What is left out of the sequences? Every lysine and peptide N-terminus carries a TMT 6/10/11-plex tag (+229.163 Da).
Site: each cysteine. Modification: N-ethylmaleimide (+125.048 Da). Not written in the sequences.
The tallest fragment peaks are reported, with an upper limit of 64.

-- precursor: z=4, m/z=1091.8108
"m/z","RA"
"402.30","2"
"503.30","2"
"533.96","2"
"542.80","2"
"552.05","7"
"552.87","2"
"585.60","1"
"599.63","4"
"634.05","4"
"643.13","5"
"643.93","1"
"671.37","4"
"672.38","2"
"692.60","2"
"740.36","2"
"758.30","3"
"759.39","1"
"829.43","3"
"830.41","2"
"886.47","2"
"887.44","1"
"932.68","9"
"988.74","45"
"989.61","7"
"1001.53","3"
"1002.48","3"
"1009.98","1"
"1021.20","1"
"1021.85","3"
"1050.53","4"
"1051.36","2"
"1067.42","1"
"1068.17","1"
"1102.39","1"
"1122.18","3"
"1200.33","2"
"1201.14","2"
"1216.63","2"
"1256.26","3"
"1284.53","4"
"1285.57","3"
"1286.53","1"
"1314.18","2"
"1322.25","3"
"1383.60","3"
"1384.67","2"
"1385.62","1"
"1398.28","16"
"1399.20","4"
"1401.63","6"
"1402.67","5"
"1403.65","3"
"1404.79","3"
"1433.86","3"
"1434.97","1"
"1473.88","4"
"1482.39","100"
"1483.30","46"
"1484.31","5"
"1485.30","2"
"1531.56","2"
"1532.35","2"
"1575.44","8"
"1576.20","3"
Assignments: y20²⁺ (1398.28) | y20³⁺ (932.68) | y21²⁺ (1433.86) | y22²⁺ (1482.39) | y22³⁺ (988.74) | y24²⁺ (1575.44) | b2 (402.30) | b3 (503.30) | b5 (671.37) | b6 (758.30) | b7 (829.43) | b9 (1001.53) | b13 (1401.63) | b6-H2O (740.36) | b5+i (672.38) | b6+i (759.39) | b7+i (830.41) | b13+i (1402.67)
Peptide call: GDTPASAGDTLSVPAPAVQHEDTIKTECPN[+0.9840]TNEGK, probability 60%; GDTPASAGDTLSVPAPAVQHEDTIKTECPNTN[+0.9840]EGK, probability 15%; GDTPASAGDTLSVPAPAVQ[+0.9840]HEDTIKTECPNTNEGK, probability 10%
Protein: MICOS complex subunit MIC60 (Immt, E9PVS5) | Protein positions: 133-167 | Observed mass: 4363.214 Da

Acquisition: Biological source: Mus musculus. The enzyme used for digestion was trypsin. MS/MS on LTQ Orbitrap Velos, fragmentation by CID. Fragment m/z values are accurate only to about 0.5.